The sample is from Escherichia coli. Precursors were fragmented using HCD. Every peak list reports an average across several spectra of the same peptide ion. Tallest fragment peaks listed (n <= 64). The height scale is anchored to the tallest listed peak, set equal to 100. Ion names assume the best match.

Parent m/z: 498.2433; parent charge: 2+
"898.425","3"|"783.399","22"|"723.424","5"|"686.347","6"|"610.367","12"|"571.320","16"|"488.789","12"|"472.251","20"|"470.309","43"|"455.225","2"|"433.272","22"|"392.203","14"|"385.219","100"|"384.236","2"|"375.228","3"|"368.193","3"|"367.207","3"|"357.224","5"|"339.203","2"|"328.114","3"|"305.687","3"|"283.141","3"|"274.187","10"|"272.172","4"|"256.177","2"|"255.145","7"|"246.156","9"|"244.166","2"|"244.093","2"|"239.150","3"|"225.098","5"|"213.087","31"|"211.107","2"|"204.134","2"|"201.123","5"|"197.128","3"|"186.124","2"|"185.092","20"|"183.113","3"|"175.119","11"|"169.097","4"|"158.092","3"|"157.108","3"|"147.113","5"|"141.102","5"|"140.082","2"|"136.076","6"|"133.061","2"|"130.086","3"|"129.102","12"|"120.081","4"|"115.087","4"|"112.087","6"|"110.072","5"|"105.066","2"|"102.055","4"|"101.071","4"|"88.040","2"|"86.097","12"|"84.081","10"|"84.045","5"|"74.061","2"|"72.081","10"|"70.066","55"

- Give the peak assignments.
  70.066 → P immonium
213.087 → b2
783.399 → y7
185.092 → a2
472.251 → y4
571.320 → y5
392.203 → y7(2+)
175.119 → y1
72.081 → V immonium
246.156 → y2
686.347 → y6
112.087 → R-NH3 immonium
84.045 → E-H2O immonium
102.055 → E immonium
158.092 → y1-NH3
898.425 → y8
157.108 → y1-H2O
328.114 → int DPD
88.040 → D immonium
455.225 → y4-NH3

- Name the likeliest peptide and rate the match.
  PDPDVPEAR, probability 0.99

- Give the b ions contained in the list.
  b2.

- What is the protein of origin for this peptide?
  Biosynthetic arginine decarboxylase (speA, P21170), residues 61 to 69.

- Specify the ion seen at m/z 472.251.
  For m/z 472.251, the assignment is y4: the last 4 residues (PEAR), charge 1+.